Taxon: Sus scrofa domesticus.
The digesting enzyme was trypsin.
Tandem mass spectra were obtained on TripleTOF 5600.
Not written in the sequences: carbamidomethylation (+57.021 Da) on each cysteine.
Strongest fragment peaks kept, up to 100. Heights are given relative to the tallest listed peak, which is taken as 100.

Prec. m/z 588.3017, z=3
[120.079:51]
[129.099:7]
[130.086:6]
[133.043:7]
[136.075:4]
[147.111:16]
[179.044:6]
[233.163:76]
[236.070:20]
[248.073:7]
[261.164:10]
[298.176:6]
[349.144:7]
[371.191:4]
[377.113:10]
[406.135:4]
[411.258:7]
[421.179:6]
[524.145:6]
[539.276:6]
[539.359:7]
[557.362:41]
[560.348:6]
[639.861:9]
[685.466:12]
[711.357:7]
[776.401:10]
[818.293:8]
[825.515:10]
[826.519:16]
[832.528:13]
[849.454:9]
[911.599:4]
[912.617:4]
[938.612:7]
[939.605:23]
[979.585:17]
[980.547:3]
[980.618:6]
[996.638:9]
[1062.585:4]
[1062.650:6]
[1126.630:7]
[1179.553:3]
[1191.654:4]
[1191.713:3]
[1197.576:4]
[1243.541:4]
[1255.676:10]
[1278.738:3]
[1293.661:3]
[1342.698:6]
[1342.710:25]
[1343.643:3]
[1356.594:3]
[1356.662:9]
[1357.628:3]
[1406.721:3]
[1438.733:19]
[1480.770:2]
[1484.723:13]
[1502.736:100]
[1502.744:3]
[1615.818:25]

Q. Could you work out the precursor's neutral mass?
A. 1761.883 Da, obtained as 3 × (m/z − 1.00728).

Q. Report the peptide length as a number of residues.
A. The peptide is 14 residues long.

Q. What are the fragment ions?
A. 1502.736 -> y12, 233.163 -> a2, 120.079 -> immonium F, 557.362 -> y5, 1342.710 -> y11, 1615.818 -> y13, 1438.733 -> y12-CH4SO, 979.585 -> y8, 147.111 -> y1, 832.528 -> y7, 1484.723 -> y12-H2O, 685.466 -> y6, 261.164 -> b2, 377.113 -> internal-CSE, 1255.676 -> y10, 539.359 -> y5-H2O, 1126.630 -> y9, 133.043 -> immonium C(cam), 411.258 -> internal-PSLI, 298.176 -> internal-PSL, 130.086 -> y1-NH3, 524.145 -> internal-CSEM[Oxidation], 539.276 -> y13^3+

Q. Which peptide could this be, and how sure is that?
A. FLCSEM[Oxidation]FFKPSLIK
Assignment confidence: 0.99